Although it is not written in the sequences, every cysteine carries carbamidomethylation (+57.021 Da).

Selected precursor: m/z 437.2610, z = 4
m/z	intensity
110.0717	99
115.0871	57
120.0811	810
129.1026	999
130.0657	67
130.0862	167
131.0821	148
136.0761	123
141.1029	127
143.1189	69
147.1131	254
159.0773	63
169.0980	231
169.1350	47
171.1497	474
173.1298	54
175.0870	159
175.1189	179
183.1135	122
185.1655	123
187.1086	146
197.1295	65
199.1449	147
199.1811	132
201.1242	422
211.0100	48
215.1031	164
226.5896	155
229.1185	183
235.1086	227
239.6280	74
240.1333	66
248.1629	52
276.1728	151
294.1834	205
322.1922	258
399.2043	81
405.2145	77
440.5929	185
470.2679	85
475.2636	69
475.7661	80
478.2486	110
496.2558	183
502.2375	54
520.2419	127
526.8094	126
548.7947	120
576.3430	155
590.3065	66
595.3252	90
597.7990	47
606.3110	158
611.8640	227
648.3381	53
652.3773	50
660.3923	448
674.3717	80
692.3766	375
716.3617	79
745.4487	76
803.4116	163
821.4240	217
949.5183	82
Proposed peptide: VVEVPAVIHLNRPFR
Est. probability: 99%
Modified residues: none
Precursor error: +2.8 ppm
Matched intensity: 30%
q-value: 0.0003
Explained peaks: 120.08 imm F, 171.15 a2, 660.39 y11++, 322.19 y2, 611.86 y10++, 440.59 y11+++, 175.12 y1, 576.34 y9++, 199.14 b2, 526.81 y8++, 110.07 imm H, 470.27 y7++

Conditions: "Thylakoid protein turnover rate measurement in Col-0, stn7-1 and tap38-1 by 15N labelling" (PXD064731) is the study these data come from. This one is from Arabidopsis thaliana. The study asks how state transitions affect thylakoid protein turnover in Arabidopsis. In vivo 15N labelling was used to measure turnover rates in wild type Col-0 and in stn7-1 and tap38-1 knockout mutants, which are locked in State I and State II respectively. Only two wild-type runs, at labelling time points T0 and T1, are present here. The sample: strain: Col-0; genotype: wild type; treatment: 15N metabolic labelling. Proteolytic enzyme: trypsin. Instrument used: Orbitrap Exploris 240. Fragmentation used: HCD.